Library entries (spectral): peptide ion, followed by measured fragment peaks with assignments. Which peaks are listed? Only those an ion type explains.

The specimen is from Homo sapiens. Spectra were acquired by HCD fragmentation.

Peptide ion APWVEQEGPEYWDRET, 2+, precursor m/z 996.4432
101.072	4	imm(Q)
102.056	7	y1-H2O
136.076	8	imm(Y)
141.102	49	a2
155.082	5	internal-GP
159.092	100	imm(W)
169.097	48	b2
199.108	6	internal-PE-CO
201.124	5	internal-VE-CO
227.103	11	internal-PE
229.119	7	internal-VE
240.098	8	internal-EQ-H2O
256.145	33	internal-PW-CO
258.109	8	internal-EQ
258.161	20	internal-WV-CO
284.125	5	internal-EGP
284.140	63	internal-PW
286.156	7	internal-WV
337.167	5	b3-H2O
355.177	67	b3
357.178	4	internal-VEQ
383.209	22	internal-PWV
390.166	4	internal-PEY
405.210	38	y3
426.251	18	a4
454.246	17	b4
512.252	11	internal-PWVE
520.236	14	y4
583.288	5	b5
706.317	17	y5
869.379	18	y6
1095.477	18	y8
1134.485	4	y9-H2O
1135.477	5	y9-NH3
1152.499	54	y9
1263.532	5	y10-H2O
1281.540	21	y10
1392.574	10	y11-NH3
1409.599	13	y11
1520.623	5	y12-H2O
1538.643	21	y12
1637.719	9	y13
1823.785	6	y14
Reliability: 0.99

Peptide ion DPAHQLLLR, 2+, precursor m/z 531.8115
110.073	37	imm(H)
141.104	7	internal-PA-CO
169.099	5	internal-PA
175.121	27	y1
181.110	3	internal-AH-CO
185.094	17	a2
209.105	11	internal-AH
213.089	18	b2
266.116	10	b3-H2O
271.178	4	y2-NH3
284.126	7	b3
288.205	9	y2
306.159	9	internal-PAH
390.251	95	y6²⁺
393.191	7	a4
401.290	12	y3
417.254	3	y7-NH3²⁺
421.186	8	b4
425.769	23	y7²⁺
434.217	4	internal-PAHQ
465.788	7	y8-NH3²⁺
474.297	100	y8²⁺
492.299	3	internal-HQLL
514.376	31	y4
523.299	9	precursor-NH3²⁺
549.248	3	b5
625.408	7	y5-NH3
642.435	71	y5
662.335	4	b6
775.418	4	b7
779.495	56	y6
850.534	27	y7
Reliability: 0.99

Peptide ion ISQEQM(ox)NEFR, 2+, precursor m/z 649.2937
101.071	66	imm(Q)
173.128	39	a2
175.118	42	y1
183.113	9	b2-H2O
201.124	38	b2
216.097	60	internal-SQ
258.111	21	internal-QE
311.172	35	b3-H2O
322.186	45	y2
345.141	25	internal-SQE
451.234	20	y3
540.229	36	y8-H2O²⁺
565.272	40	y4
592.747	30	y9²⁺
712.302	45	y5
840.367	76	y6
905.411	36	y7-CH4SO
951.410	15	y7-H2O
969.407	100	y7
1097.470	48	y8
1120.503	34	y9-CH4SO
1184.498	83	y9
Reliability: 0.99